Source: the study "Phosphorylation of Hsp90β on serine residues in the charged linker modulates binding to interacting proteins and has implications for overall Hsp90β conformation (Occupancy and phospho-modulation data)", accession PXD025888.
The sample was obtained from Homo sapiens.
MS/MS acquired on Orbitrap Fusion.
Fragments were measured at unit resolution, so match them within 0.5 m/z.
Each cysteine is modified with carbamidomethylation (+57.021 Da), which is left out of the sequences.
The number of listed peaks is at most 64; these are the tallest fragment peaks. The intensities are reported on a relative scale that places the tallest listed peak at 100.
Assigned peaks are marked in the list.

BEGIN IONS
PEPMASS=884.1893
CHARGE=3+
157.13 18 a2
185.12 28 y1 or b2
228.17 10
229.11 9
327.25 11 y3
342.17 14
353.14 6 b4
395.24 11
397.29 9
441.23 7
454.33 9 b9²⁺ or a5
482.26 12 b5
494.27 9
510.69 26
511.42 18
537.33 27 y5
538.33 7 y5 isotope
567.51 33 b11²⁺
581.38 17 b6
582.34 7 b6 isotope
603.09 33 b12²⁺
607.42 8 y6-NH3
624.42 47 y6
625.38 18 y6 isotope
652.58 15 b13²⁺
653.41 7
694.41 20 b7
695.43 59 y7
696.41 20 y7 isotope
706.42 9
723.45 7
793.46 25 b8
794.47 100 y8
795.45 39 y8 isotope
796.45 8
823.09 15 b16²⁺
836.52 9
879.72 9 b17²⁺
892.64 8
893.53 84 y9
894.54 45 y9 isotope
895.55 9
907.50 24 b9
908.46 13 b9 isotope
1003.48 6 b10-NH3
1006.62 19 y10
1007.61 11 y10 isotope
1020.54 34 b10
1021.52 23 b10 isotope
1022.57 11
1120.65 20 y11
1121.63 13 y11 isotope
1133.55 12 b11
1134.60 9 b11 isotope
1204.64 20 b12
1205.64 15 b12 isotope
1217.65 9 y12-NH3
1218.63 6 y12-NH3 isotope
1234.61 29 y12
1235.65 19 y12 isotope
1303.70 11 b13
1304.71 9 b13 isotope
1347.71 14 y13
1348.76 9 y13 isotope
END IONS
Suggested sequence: SPPAEVLVNIIAVLNNLVVASPIAAR(+10.01) - 98%
Mods: a heavy SILAC label on R26
Chemical formula: C114[13C]6H206N28[15N]4O34
Calculated mass: 2649.5457 Da
Error: +0.1 ppm
Protein: Plakophilin-3 (PKP3, Q9Y446)
Location: 712-737
Organism: Homo sapiens
Measured neutral mass: 2649.546 Da
Order taken from the database: S1-A4, P22-I23, A24-R26